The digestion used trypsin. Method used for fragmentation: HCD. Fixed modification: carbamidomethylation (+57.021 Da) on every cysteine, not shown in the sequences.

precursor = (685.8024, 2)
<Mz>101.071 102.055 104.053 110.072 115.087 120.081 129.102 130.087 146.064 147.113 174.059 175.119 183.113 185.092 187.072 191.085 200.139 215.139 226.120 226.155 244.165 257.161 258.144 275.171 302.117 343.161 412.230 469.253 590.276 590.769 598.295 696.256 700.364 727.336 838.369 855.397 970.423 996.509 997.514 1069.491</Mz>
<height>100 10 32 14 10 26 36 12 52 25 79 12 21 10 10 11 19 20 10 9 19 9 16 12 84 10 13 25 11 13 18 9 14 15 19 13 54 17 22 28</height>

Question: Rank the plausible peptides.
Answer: [+42.0106]-MQVDQEEGHQK
Certainty: 0.99

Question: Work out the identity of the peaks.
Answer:
- 147.113: y1
- 275.171: y2
- 412.230: y3
- 469.253: y4
- 598.295: y5
- 727.336: y6
- 855.397: y7
- 970.423: y8
- 1069.491: y9
- 174.059: b1
- 302.117: b2
- 129.102: y1-H2O
- 130.087: y1-NH3
- 257.161: y2-H2O
- 258.144: y2-NH3
- 838.369: y7-NH3
- 590.276: y10-H2O^2
- 590.769: y10-NH3^2
- 146.064: a1
- 187.072: int. EG
- 343.161: int. QVD
- 101.071: Q immonium
- 102.055: E immonium
- 104.053: M immonium
- 110.072: H immonium

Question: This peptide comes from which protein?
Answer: Heat shock 70 kDa protein 4L (HSPA4L, O95757), residues 529 to 539.

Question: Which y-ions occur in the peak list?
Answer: y1, y2, y3, y4, y5, y6, y7, y8 and y9.

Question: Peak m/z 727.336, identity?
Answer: m/z 727.336 = y6; the last 6 residues (EEGHQK), charge 1+.

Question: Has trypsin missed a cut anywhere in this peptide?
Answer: No, none.